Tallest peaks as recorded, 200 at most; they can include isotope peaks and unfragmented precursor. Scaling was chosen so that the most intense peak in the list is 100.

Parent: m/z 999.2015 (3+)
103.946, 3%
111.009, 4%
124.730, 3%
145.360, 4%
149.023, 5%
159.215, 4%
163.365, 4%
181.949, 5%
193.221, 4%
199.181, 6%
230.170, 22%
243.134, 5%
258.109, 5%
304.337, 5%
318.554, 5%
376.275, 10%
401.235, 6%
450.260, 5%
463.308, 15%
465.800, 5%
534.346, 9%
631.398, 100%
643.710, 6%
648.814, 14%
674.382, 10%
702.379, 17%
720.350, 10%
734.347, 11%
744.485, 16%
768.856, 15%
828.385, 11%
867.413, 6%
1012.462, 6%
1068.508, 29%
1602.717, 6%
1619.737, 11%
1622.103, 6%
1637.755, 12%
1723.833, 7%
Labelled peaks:
ion	m/z
intact tag	230.170
internal EI	243.134
internal QE	258.109
y1	376.275
b2	401.235
y2	463.308
y3	534.346
y4	631.398
b10++	648.814
a5	674.382
b5	702.379
b12++	734.347
y5	744.485
b13-H2O++	768.856
b14++	828.385
b8	1068.508
b14-H2O	1637.755
Proposed peptides:
#1 [+229.1629]-NGPGFHNDIDGNSTIQEILIPASK[+229.1629] [90%]
Theoretical neutral mass: 2994.5816 Da | Precursor error: +0.3 ppm | Bond coverage: 11 of 23 | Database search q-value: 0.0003 | Protein's organism: Canis lupus

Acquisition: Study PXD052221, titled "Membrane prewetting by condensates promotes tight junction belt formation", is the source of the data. Sample: Canis lupus familiaris. Sample conditions: strain: MDCK-II. The protease here was trypsin. The data come from Orbitrap Fusion Lumos.